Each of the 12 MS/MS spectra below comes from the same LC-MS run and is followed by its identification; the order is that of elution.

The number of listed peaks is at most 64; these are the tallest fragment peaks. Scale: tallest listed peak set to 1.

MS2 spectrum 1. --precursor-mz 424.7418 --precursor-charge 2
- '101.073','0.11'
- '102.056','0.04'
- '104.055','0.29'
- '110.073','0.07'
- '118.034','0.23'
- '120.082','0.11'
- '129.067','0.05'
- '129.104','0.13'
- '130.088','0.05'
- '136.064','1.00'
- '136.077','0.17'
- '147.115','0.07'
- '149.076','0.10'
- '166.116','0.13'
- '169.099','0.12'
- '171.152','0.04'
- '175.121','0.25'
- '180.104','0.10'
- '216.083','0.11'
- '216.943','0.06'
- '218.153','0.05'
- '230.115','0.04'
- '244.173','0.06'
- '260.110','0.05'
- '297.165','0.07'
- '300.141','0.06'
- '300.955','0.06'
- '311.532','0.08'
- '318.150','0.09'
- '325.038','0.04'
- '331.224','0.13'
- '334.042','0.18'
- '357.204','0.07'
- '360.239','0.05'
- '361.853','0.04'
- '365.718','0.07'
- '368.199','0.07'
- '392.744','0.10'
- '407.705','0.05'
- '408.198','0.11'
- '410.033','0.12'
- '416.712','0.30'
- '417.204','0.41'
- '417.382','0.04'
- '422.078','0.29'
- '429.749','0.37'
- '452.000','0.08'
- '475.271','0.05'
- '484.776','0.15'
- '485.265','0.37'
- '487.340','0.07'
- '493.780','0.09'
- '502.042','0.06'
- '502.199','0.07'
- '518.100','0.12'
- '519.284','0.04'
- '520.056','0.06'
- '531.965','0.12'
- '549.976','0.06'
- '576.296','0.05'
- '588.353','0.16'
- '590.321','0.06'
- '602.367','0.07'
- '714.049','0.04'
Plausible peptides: {"LM(ox)LDGKR": 0.90}
Modified residues: oxidation on M2; Calculated monoisotopic mass: 847.4586 Da; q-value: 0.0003; Protein: Small ribosomal subunit protein uS7 (rpsG, A0AB35G099); Observed mass: 847.469 Da
Ion assignments:
- y1, 175.121
- y3, 360.239
- y4, 475.271
- y5, 588.353
- y6²⁺, 368.199
- parent-CH4SO²⁺, 392.744
- imm. M, 104.055

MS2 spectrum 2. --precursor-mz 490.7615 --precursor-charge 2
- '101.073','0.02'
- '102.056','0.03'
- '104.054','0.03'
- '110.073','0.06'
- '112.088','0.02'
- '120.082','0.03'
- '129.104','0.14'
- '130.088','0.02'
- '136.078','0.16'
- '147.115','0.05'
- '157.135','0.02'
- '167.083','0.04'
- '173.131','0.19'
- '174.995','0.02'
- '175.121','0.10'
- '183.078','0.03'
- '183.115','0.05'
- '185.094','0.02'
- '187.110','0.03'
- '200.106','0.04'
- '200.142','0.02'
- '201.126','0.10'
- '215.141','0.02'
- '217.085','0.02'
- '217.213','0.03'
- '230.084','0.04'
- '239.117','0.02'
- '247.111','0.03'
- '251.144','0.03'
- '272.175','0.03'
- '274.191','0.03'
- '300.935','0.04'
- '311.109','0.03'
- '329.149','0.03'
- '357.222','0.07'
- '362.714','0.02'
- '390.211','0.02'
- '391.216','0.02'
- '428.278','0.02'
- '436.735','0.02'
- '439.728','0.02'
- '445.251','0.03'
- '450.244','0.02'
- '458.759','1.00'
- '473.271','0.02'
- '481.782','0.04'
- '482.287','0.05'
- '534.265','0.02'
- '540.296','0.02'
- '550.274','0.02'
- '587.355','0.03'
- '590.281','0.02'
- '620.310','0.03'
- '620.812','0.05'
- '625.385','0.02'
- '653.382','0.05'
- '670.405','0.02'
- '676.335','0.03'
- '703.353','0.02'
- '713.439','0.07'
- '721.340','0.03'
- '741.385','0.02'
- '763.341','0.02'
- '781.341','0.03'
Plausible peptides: {"YM(ox)LERPR": 0.90}
Modified residues: oxidation on M2; Calculated monoisotopic mass: 979.4909 Da; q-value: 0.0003; Observed mass: 979.508 Da
Ion assignments:
- y1, 175.121
- y2, 272.175
- y3, 428.278
- y5, 670.405
- b2, 311.109
- y4-NH3, 540.296
- y5-NH3, 653.382
- b2-CH4SO, 247.111
- parent-CH4SO²⁺, 458.759
- imm. E, 102.056
- imm. M, 104.054
- imm. R-NH3, 112.088
- imm. Y, 136.078

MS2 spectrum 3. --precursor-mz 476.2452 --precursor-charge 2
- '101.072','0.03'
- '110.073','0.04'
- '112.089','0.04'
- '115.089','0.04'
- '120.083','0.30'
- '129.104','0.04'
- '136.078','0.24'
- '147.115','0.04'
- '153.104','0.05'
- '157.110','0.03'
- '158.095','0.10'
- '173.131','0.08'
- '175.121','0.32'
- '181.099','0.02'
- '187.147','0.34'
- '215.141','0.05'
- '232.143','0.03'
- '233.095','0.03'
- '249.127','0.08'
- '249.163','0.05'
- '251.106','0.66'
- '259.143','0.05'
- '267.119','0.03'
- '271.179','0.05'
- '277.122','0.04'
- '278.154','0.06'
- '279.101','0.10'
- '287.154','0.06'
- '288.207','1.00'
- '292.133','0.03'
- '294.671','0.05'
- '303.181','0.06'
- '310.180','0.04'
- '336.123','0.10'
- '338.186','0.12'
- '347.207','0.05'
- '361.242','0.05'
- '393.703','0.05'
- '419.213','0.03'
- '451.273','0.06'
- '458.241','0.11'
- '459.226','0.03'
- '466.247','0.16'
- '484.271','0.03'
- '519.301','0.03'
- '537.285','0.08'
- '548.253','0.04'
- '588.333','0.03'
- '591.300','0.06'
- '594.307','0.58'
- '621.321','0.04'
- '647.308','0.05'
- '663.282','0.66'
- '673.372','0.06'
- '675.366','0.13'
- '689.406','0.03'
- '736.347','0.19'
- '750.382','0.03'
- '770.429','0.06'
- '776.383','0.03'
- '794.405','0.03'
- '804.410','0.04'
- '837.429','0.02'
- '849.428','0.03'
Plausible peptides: {"FESHIYR": 0.99}
Modified residues: none; Calculated monoisotopic mass: 950.4610 Da; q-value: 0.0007; Observed mass: 950.476 Da
Ion assignments:
- y1, 175.121
- y2, 338.186
- y3, 451.273
- y4, 588.333
- y4²⁺, 294.671
- y5, 675.366
- y6, 804.410
- b2, 277.122
- y1-H2O, 157.110
- y1-NH3, 158.095
- y6-H2O²⁺, 393.703
- a2, 249.127
- imm. H, 110.073
- imm. R-NH3, 112.089
- imm. F, 120.083
- imm. Y, 136.078

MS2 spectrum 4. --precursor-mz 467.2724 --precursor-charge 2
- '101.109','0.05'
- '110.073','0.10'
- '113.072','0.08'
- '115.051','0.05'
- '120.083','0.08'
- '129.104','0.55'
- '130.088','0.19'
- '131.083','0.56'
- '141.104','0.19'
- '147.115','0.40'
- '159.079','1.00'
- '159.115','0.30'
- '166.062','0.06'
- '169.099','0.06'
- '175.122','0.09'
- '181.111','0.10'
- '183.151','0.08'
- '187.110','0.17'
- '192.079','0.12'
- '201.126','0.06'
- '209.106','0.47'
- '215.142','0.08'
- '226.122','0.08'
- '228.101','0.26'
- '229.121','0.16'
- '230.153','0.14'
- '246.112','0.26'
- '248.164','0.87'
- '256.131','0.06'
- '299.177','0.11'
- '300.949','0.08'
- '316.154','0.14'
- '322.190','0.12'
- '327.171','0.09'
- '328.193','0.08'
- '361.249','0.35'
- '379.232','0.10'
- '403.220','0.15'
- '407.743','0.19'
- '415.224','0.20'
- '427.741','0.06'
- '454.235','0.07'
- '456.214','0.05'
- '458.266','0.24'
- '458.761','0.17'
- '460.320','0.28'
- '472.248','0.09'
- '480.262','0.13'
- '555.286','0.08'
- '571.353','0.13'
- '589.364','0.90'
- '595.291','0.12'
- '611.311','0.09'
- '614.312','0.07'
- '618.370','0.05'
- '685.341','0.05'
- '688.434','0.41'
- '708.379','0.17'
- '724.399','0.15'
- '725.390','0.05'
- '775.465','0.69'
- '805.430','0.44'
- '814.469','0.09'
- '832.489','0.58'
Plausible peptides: {"TGSVEVITK": 0.99}
Modified residues: none; Calculated monoisotopic mass: 932.5179 Da; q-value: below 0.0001; Observed mass: 932.530 Da
Ion assignments:
- y1, 147.115
- y2, 248.164
- y3, 361.249
- y4, 460.320
- y5, 589.364
- y6, 688.434
- y7, 775.465
- y8, 832.489
- b2, 159.079
- b3, 246.112
- y1-H2O, 129.104
- y1-NH3, 130.088
- y2-H2O, 230.153
- y5-H2O, 571.353
- y7-H2O²⁺, 379.232
- y8-H2O²⁺, 407.743
- b3-H2O, 228.101
- b4-H2O, 327.171
- b5-H2O, 456.214
- b6-H2O, 555.286
- a2, 131.083
- parent-H2O²⁺, 458.266
- parent-NH3²⁺, 458.761
- int(SV-CO), 159.115
- int(SV-H2O), 169.099
- int(SV), 187.110
- int(VE-CO), 201.126
- int(IT), 215.142
- int(VE), 229.121
- int(SVE), 316.154
- int(VEV), 328.193
- int(SVEV), 415.224
- imm. K, 101.109
Looks chimeric with: AHITFDTK (2+), giving b2 209.106, b3 322.190, y5 611.311, b6 685.341, y6 724.399

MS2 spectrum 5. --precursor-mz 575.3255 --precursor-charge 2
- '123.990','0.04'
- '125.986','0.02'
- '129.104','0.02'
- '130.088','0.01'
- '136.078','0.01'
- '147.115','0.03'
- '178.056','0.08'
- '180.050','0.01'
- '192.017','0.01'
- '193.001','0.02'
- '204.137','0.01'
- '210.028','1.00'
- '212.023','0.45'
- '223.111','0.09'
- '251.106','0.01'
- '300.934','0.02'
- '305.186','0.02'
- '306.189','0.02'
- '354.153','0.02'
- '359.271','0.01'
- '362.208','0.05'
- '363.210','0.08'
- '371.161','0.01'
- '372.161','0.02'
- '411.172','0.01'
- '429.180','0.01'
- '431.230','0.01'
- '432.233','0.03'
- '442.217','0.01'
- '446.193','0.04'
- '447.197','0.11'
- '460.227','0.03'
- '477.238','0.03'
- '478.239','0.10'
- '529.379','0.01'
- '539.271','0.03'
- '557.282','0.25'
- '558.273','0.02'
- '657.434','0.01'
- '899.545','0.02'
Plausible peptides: {"SYNQQGILVK": 0.90}
Modified residues: none; Calculated monoisotopic mass: 1148.6190 Da; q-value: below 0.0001; Observed mass: 1148.636 Da
Ion assignments:
- y1, 147.115
- y3, 359.271
- y5, 529.379
- y6, 657.434
- y8, 899.545
- b2, 251.106
- y1-H2O, 129.104
- y1-NH3, 130.088
- a2, 223.111
- imm. Y, 136.078

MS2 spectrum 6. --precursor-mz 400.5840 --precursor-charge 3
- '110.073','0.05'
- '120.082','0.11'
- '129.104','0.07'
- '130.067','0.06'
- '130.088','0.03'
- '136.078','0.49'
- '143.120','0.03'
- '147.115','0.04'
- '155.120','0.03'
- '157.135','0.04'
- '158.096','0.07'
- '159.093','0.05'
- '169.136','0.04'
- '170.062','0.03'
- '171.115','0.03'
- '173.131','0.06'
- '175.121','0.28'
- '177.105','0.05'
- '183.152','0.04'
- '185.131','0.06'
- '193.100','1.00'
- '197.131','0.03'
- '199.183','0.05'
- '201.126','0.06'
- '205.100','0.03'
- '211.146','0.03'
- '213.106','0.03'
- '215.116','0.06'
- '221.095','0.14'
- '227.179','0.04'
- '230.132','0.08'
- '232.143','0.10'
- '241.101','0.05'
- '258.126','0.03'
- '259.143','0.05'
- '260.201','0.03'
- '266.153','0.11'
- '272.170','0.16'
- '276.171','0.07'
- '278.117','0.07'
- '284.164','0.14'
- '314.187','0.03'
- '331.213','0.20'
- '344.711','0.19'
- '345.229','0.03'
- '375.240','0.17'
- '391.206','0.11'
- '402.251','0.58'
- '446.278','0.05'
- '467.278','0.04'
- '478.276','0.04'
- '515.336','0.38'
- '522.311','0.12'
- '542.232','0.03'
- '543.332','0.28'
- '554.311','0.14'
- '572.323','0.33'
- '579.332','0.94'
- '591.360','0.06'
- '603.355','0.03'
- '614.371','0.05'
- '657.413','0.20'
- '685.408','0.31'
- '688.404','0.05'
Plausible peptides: {"RLGASSIIAVGR": 0.99}
Modified residues: none; Calculated monoisotopic mass: 1198.7146 Da; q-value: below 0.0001; Observed mass: 1198.730 Da
Ion assignments:
- y1, 175.121
- y2, 232.143
- y3, 331.213
- y4, 402.251
- y5, 515.336
- b6, 572.323
- b7, 685.408
- y1-NH3, 158.096
- y2-NH3, 215.116
- y3-NH3, 314.187
- b5-H2O, 467.278
- b6-H2O, 554.311
- a7, 657.413
Looks chimeric with: GYGFVTR (2+), giving b2 221.095, y2 276.171, b3 278.117, y3 375.240, y4 522.311, y5 579.332

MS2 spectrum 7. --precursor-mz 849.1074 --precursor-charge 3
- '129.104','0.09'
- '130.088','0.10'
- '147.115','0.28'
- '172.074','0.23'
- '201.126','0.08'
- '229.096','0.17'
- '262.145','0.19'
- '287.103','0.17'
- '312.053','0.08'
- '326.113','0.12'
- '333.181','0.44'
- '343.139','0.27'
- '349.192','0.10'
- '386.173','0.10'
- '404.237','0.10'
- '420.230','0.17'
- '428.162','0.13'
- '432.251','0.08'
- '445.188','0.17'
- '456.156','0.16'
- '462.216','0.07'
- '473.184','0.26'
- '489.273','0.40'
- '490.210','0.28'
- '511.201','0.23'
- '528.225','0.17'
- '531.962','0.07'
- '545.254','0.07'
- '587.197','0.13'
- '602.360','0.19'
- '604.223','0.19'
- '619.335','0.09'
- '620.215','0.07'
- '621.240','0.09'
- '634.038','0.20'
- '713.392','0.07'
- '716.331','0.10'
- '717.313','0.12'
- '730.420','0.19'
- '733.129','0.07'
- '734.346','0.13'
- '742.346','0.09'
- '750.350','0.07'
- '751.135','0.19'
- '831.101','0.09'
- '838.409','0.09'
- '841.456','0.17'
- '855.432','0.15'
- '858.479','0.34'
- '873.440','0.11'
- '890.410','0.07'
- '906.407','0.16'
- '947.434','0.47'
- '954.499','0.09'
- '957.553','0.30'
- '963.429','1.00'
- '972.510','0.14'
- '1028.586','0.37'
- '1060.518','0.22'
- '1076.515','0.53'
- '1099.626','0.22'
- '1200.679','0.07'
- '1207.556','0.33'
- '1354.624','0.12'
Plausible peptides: {"VTENGGTTIVGGGDSTAAVQQLGVADK": 0.99}
Modified residues: none; Calculated monoisotopic mass: 2544.2667 Da; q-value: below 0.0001; Observed mass: 2544.300 Da
Ion assignments:
- y1, 147.115
- y2, 262.145
- y3, 333.181
- y4, 432.251
- y5, 489.273
- y6, 602.360
- y7, 730.420
- y8, 858.479
- y9, 957.553
- y10, 1028.586
- y11, 1099.626
- y12, 1200.679
- b2, 201.126
- b9, 873.440
- b10, 972.510
- y1-H2O, 129.104
- y1-NH3, 130.088
- y7-NH3, 713.392
- y8-NH3, 841.456
- b8-H2O, 742.346
- b9-H2O, 855.432
- b10-H2O, 954.499
- int(GGGD), 287.103
Looks chimeric with: NGGNFM(ox)IGGDDAQAWK (2+), giving b2 172.074, b3 229.096, b4 343.139, y3 404.237, b5 490.210, y8 890.410, y9 947.434, y10 1060.518, y11 1207.556, y12 1354.624

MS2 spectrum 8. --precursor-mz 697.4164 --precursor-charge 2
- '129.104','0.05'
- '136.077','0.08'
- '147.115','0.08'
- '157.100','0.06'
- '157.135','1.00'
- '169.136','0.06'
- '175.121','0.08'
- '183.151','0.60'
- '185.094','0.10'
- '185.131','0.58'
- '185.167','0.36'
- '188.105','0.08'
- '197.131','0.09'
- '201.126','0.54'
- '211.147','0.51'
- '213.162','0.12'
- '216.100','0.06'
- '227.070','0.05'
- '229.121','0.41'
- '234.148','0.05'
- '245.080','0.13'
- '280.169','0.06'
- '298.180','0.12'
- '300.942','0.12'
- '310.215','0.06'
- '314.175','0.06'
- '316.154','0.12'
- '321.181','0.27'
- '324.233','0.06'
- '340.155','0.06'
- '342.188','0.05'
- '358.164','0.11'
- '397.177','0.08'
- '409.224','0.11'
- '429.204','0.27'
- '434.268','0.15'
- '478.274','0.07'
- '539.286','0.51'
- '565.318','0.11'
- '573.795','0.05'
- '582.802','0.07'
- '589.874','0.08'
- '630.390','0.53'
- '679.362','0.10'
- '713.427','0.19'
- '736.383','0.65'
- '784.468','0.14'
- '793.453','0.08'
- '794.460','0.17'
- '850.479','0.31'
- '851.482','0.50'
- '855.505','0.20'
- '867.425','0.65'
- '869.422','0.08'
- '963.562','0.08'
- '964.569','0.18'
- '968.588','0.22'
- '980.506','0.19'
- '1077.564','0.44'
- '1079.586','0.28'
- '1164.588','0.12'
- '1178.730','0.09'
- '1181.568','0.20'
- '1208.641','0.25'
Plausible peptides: {"NTPILAAPVEQLK": 0.90}
Modified residues: none; Calculated monoisotopic mass: 1392.7977 Da; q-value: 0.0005; Observed mass: 1392.818 Da
Ion assignments:
- y1, 147.115
- y6, 713.427
- y7, 784.468
- y8, 855.505
- y9, 968.588
- y11, 1178.730
- y11²⁺, 589.874
- b2, 216.100
- y1-H2O, 129.104
- a2, 188.105
Looks chimeric with: DLSPLMGNGVAYR (2+), giving y1 175.121, b2 229.121, b3 316.154, y3 409.224, y5 565.318, y6 679.362, y7 736.383, y8 867.425, y9 980.506, y10 1077.564

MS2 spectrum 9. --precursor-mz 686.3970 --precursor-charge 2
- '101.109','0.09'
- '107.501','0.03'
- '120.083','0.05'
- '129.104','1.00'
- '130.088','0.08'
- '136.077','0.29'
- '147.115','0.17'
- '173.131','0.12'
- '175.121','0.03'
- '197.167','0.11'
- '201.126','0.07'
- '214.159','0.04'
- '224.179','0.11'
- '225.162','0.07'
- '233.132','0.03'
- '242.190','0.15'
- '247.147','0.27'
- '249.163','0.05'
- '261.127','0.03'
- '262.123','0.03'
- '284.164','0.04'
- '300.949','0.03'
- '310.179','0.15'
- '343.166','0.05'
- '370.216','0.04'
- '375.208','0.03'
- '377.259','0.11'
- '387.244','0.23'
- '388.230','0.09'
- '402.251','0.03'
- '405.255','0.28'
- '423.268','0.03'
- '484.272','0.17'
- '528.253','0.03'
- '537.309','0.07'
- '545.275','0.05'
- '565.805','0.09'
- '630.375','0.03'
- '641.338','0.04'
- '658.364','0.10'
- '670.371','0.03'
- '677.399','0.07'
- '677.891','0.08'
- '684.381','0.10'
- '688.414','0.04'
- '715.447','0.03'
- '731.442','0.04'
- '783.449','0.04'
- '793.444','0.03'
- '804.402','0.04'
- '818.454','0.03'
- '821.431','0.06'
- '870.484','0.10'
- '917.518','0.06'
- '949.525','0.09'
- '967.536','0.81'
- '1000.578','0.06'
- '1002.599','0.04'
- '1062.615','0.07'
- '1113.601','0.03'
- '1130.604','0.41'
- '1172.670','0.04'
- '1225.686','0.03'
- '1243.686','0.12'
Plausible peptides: {"KLYPSVFNLYK": 0.99}
Modified residues: none; Calculated monoisotopic mass: 1370.7598 Da; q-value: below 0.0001; Observed mass: 1370.779 Da
Ion assignments:
- y1, 147.115
- y2, 310.179
- y3, 423.268
- y4, 537.309
- y5, 684.381
- y6, 783.449
- y7, 870.484
- y8, 967.536
- y8²⁺, 484.272
- y9, 1130.604
- y9²⁺, 565.805
- y10, 1243.686
- b2, 242.190
- b3, 405.255
- b6, 688.414
- b8, 949.525
- b9, 1062.615
- b10, 1225.686
- y1-H2O, 129.104
- y1-NH3, 130.088
- b2-H2O, 224.179
- b2-NH3, 225.162
- b3-H2O, 387.244
- b3-NH3, 388.230
- b7-NH3, 818.454
- a1, 101.109
- a3, 377.259
- int(YP-CO), 233.132
- int(VF), 247.147
- int(YP), 261.127
- int(FN), 262.123
- int(PSV), 284.164
- int(FNL), 375.208
- int(PSVFN), 545.275
- int(PSVFNL), 658.364
- imm. F, 120.083
- imm. Y, 136.077

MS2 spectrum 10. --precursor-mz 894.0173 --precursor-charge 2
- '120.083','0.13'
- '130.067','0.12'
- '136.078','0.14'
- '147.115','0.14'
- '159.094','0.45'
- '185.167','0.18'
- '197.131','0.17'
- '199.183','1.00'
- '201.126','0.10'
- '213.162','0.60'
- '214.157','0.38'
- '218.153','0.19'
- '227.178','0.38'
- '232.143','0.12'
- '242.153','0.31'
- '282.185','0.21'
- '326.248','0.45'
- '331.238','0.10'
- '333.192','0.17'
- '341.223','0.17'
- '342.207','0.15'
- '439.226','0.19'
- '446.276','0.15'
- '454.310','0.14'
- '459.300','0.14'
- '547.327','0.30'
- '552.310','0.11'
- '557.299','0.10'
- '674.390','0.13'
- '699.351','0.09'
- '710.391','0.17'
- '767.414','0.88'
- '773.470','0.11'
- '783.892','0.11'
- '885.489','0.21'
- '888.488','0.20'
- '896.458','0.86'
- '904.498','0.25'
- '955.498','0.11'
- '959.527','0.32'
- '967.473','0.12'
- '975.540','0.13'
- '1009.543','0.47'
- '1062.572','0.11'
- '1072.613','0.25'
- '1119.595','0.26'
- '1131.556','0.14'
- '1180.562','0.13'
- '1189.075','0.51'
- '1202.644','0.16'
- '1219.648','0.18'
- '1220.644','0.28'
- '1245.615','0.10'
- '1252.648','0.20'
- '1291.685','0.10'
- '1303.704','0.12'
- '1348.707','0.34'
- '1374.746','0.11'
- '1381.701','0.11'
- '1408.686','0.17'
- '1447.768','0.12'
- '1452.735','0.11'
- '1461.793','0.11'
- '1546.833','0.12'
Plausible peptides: {"VLILGATGSAGSMAVQIAK": 0.99}
Modified residues: none; Calculated monoisotopic mass: 1786.0023 Da; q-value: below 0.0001; Observed mass: 1786.020 Da
Ion assignments:
- y1, 147.115
- y2, 218.153
- y3, 331.238
- y4, 459.300
- y9, 904.498
- y10, 975.540
- y11, 1062.572
- y12, 1119.595
- y13, 1220.644
- y14, 1291.685
- y15, 1348.707
- y16, 1461.793
- b2, 213.162
- b3, 326.248
- y2-NH3, 201.126
- y13-H2O, 1202.644
- a2, 185.167
Looks chimeric with: QIVDLM(ox)LADVNQTLAK (2+), giving b2 242.153, b3 341.223, y6 674.390, y8 888.488, y9 959.527, y10 1072.613, y11 1219.648, y13 1447.768, y14 1546.833

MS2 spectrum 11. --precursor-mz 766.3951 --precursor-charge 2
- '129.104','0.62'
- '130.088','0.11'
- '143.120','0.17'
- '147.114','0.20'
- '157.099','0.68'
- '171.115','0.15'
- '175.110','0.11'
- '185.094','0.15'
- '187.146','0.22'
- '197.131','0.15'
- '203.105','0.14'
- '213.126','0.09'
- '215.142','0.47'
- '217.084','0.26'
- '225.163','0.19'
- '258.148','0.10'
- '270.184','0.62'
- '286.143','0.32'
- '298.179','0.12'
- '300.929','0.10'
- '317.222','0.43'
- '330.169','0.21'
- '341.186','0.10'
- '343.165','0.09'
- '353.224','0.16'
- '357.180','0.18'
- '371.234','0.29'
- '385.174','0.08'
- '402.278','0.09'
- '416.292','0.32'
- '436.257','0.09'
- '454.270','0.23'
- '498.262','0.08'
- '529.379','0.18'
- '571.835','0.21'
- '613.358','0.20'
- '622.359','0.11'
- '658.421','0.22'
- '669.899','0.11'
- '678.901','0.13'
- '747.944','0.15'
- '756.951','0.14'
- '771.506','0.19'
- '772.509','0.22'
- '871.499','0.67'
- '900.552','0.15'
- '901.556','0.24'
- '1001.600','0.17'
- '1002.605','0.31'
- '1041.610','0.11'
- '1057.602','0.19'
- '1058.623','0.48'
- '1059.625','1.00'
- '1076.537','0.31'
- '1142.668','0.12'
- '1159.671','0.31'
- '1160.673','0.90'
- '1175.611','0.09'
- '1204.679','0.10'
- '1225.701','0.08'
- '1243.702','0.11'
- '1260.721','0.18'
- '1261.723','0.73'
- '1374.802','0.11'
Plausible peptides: {"GLDAVDEDAMIAALK": 0.90}
Modified residues: none; Calculated monoisotopic mass: 1530.7600 Da; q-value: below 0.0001; Protein: NAD(P)H-binding protein (C122C_0846, A0A9Q3XVR1); Observed mass: 1530.776 Da
Ion assignments:
- y1, 147.114
- y4, 402.278
- y10, 1076.537
- y11, 1175.611
- b2, 171.115
- b3, 286.143
- b4, 357.180
- y1-H2O, 129.104
- y1-NH3, 130.088
- a2, 143.120
- a3, 258.148
Looks chimeric with: GVLTTGTEIEIVGLK (2+), giving b2 157.099, b3 270.184, y3 317.222, b4 371.234, y4 416.292, y5 529.379, y6 658.421, y7 771.506, y8 900.552, y9 1001.600, y10 1058.623, y11 1159.671, y12 1260.721

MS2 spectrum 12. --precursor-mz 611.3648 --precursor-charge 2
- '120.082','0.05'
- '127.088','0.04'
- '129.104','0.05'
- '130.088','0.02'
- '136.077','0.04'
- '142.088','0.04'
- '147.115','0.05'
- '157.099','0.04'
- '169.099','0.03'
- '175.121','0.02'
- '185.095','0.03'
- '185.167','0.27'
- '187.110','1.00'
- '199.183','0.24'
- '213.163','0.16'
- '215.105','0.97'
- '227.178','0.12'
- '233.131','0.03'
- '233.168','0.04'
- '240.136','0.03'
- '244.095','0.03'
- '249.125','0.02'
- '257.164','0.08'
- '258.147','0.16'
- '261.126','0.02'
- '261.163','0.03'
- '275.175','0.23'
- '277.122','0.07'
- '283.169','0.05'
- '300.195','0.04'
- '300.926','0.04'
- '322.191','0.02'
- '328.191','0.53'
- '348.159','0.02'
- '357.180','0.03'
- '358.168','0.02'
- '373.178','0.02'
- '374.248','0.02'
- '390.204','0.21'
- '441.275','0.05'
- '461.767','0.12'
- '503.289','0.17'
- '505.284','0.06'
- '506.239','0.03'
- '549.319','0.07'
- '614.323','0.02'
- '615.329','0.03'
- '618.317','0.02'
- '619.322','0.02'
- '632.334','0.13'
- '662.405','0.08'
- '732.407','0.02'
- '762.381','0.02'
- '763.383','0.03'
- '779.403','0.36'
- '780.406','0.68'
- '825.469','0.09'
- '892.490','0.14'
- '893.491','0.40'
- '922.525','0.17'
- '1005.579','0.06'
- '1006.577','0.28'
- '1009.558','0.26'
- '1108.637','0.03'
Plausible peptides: {"IVSPYLNLFR": 0.90}
Modified residues: none; Calculated monoisotopic mass: 1220.6917 Da; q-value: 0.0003; Observed mass: 1220.715 Da
Ion assignments:
- y1, 175.121
- y2, 322.191
- y4, 549.319
- y5, 662.405
- y6, 825.469
- y7, 922.525
- y7²⁺, 461.767
- y8, 1009.558
- y8²⁺, 505.284
- y9, 1108.637
- b2, 213.163
- b3, 300.195
- a2, 185.167
- imm. F, 120.082
- imm. Y, 136.077
Looks chimeric with: DVLLFELDQK (2+), giving y1 147.115, b2 215.105, y2 275.175, b3 328.191, y3 390.204, b4 441.275, y4 503.289, y5 632.334, y6 779.403, y7 892.490, y8 1005.579

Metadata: Recorded for this sample: material: bacterial cells; medium: meat simulation medium; time: exponential growth phase. The proteins were cleaved with trypsin. Data were collected with HCD fragmentation on Q Exactive HF-X.